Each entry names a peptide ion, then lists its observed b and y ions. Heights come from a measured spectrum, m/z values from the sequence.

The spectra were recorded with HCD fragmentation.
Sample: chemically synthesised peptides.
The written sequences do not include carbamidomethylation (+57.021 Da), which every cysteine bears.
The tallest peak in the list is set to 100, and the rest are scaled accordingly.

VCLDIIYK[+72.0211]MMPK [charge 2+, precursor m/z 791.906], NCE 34
147.1128(29)[y_1]  244.1656(100)[y_2]  375.2061(38)[y_3]  506.2466(19)[y_4]
706.3626(21)[y_5]  869.4260(39)[y_6]  982.5100(19)[y_7]  1095.5941(12)[y_8]
1210.6210(15)[y_9]  1323.7051(10)[y_10]

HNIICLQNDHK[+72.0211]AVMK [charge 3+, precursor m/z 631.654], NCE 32
147.1128(80)[y_1]  239.6423(3)[b_4^2]  252.1091(100)[b_2]  278.1533(51)[y_2]
319.6576(1)[b_5^2]  365.1932(34)[b_3]  377.2217(16)[y_3]  393.2206(15)[y_6^2]
440.2289(1)[b_7^2]  448.2588(13)[y_4]  450.7340(5)[y_7^2]  478.2773(31)[b_4]
507.7555(4)[y_8^2]  554.7639(2)[b_9^2]  571.7848(2)[y_9^2]  628.3268(6)[y_10^2]
648.3749(15)[y_5]  785.4338(17)[y_6]  873.9244(2)[b_14^2]  879.4506(4)[b_7]
900.4608(13)[y_7]  1014.5037(20)[y_8]  1108.5204(1)[b_9]  1142.5623(9)[y_9]
1255.6464(8)[y_10]

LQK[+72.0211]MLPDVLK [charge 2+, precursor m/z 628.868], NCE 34
147.1128(100)[y_1]  242.1499(17)[b_2]  260.1969(56)[y_2]  359.2653(8)[y_3]
442.2660(25)[b_3]  571.3450(28)[y_5]  684.4291(9)[y_6]  815.4695(12)[y_7]

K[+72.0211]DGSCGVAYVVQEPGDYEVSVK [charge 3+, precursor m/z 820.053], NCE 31
147.1128(13)[y_1]  246.1812(4)[y_2]  316.1503(7)[b_2]  333.2133(15)[y_3]
373.1718(4)[b_3]  432.2816(16)[y_4]  460.2038(2)[b_4]  497.2480(51)[y_9^2]
561.3243(8)[y_5]  620.2344(6)[b_5]  668.8137(1)[b_12^2]  677.2559(8)[b_6]
724.3876(16)[y_6]  776.3243(1)[b_7]  806.3987(1)[y_14^2]  839.4146(5)[y_7]
847.3615(2)[b_8]  896.4360(13)[y_8]  919.9622(1)[y_17^2]  993.4888(100)[y_9]
999.9775(1)[y_18^2]  1013.9386(1)[b_18^2]  1122.5314(21)[y_10]  1208.5616(2)[b_11]
1250.5900(8)[y_11]  1349.6583(15)[y_12]  1448.7268(1)[y_13]  1611.7900(1)[y_14]
1682.8271(1)[y_15]

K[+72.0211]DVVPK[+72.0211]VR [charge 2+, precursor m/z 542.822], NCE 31
175.1190(60)[y_1]  274.1874(4)[y_2]  286.1818(4)[y_4^2]  316.1503(39)[b_2]
335.7159(2)[y_5^2]  415.2187(67)[b_3]  474.3035(3)[y_3]  514.2871(4)[b_4]
571.3562(100)[y_4]  670.4246(28)[y_5]  769.4930(38)[y_6]  884.5200(26)[y_7]

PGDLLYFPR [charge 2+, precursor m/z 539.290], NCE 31
155.0815(35)[b_2]  175.1190(100)[y_1]  270.1085(95)[b_3]  272.1717(18)[y_2]
348.1974(2)[y_5^2]  383.1925(31)[b_4]  419.2401(29)[y_3]  462.2529(4)[y_7^2]
496.2766(14)[b_5]  582.3035(55)[y_4]  659.3399(49)[b_6]  695.3875(39)[y_5]
808.4716(25)[y_6]  903.4611(3)[b_8]  923.4985(23)[y_7]  980.5200(40)[y_8]

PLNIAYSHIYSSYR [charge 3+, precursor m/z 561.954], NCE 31
175.1190(26)[y_1]  211.1441(51)[b_2]  213.1108(1)[y_3^2]  325.1870(45)[b_3]
338.1823(7)[y_2]  425.2143(5)[y_3]  438.2711(7)[b_4]  448.7349(10)[b_8^2]
463.2299(24)[y_7^2]  505.2769(4)[b_9^2]  506.7460(18)[y_8^2]  509.3082(6)[b_5]
512.2463(26)[y_4]  586.8086(2)[b_10^2]  588.2776(21)[y_9^2]  623.7962(51)[y_10^2]
672.3715(6)[b_6]  675.3097(100)[y_5]  680.3383(24)[y_11^2]  737.3597(38)[y_12^2]
759.4036(10)[b_7]  788.3937(54)[y_6]  793.9017(15)[y_13^2]  896.4625(5)[b_8]
925.4526(18)[y_7]  1012.4847(29)[y_8]  1175.5480(30)[y_9]  1246.5851(30)[y_10]
1359.6692(1)[y_11]